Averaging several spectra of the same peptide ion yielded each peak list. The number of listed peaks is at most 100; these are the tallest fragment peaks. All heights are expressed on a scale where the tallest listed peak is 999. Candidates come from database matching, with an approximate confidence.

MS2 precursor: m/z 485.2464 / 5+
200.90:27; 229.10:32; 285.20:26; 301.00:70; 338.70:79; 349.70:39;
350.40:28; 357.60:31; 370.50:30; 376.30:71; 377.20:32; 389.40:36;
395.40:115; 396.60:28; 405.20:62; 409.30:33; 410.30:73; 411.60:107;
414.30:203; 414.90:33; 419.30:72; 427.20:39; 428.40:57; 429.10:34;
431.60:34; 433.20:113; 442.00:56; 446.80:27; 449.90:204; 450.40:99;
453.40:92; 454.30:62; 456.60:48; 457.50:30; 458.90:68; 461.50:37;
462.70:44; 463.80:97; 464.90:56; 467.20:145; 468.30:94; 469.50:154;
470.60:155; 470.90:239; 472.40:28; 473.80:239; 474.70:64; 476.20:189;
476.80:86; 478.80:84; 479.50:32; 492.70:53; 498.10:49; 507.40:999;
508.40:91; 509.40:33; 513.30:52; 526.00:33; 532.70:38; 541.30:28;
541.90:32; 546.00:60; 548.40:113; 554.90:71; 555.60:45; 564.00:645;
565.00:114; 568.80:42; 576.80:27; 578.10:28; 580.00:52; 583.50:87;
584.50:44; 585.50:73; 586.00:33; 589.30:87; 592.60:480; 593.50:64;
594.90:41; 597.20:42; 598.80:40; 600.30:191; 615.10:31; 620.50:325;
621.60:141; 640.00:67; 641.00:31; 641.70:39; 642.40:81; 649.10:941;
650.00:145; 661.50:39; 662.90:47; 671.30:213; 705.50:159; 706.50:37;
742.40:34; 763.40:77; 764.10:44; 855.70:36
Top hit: KEIEEHC[+57.0215]SLLGLDAELVSHSR [0.95]
Formula: C102H168N30O36S
Fragment annotation: 449.90: y8²⁺, 592.60: y11²⁺, 395.40: y11³⁺, 463.80: b7²⁺, 620.50: b10²⁺, 583.50: y11-H2O²⁺, 414.30: y7²⁺ or b10³⁺, 433.20: y12³⁺ or b11³⁺, 470.60: y13³⁺ or b12³⁺, 507.40: b8²⁺ or y9²⁺, 564.00: y10²⁺ or b9²⁺, 649.10: y12²⁺ or b11²⁺, 705.50: y13²⁺ or b12²⁺

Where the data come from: Organism: Schizosaccharomyces pombe. Frag. method: CID. The fragment scans are low resolution (about ±0.5 m/z).